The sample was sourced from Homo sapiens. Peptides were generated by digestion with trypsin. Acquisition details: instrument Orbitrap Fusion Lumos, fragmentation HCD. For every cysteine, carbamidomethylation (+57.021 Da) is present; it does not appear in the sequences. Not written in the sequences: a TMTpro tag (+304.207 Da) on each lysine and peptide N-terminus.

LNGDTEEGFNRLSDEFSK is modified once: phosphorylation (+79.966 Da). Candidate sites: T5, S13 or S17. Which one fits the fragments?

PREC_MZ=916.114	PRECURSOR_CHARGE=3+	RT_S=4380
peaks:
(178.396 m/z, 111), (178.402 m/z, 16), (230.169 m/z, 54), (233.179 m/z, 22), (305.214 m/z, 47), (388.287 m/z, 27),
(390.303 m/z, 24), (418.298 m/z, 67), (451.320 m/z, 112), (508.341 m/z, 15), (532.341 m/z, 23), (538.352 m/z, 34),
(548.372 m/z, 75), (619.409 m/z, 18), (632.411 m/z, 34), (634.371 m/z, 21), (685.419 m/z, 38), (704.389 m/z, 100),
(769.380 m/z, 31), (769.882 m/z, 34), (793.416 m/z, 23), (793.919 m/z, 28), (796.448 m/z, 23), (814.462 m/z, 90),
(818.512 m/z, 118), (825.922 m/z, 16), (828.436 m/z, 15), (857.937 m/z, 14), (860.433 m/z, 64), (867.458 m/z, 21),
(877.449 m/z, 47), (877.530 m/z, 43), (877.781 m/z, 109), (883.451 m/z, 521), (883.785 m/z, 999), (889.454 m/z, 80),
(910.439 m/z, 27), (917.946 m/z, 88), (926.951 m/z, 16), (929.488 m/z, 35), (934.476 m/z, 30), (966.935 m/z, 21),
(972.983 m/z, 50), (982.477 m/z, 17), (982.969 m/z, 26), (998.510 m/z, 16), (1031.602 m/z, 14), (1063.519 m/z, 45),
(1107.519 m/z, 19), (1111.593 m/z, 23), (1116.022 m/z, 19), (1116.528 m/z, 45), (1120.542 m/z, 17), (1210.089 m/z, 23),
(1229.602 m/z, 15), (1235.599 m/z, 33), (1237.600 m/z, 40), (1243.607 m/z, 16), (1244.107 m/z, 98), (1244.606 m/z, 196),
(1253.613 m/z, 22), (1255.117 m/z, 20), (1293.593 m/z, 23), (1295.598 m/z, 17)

The modified residue is S13: LNGDTEEGFNRLS[Phospho]DEFSK. Ion(s) y3 at 685.419, y4 at 814.462 and y5 at 929.488: match for S13, no match for S17. b11++ at 769.380, b6 at 934.476 and b7 at 1063.519: consistent with S13, not with T5.

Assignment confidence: near certain
Peak assignments:
| m/z | ion |
|---|---|
| 305.214 | whole tag |
| 390.303 | a1 |
| 418.298 | b1 |
| 451.320 | y1 |
| 532.341 | b2 |
| 538.352 | y2 |
| 685.419 | y3 |
| 704.389 | b4 |
| 769.380 | b11++ |
| 769.882 | b11++ 13C |
| 793.416 | y11-H3PO4++ |
| 793.919 | y11-H3PO4++ 13C |
| 796.448 | y4-H2O |
| 814.462 | y4 |
| 825.922 | b12++ |
| 857.937 | y12-H3PO4++ |
| 860.433 | b13-H3PO4++ |
| 883.451 | p-H3PO4+++ |
| 883.785 | p-H3PO4+++ 13C |
| 910.439 | p-NH3+++ |
| 917.946 | b14-H3PO4++ |
| 929.488 | y5 |
| 934.476 | b6 |
| 966.935 | b14++ |
| 972.983 | y14-H3PO4++ |
| 982.477 | b15-H3PO4++ |
| 998.510 | y6-H3PO4 |
| 1063.519 | b7 |
| 1111.593 | y7-H3PO4 |
| 1116.022 | y17-H3PO4++ |
| 1116.528 | y17-H3PO4++ 13C |
| 1120.542 | b8 |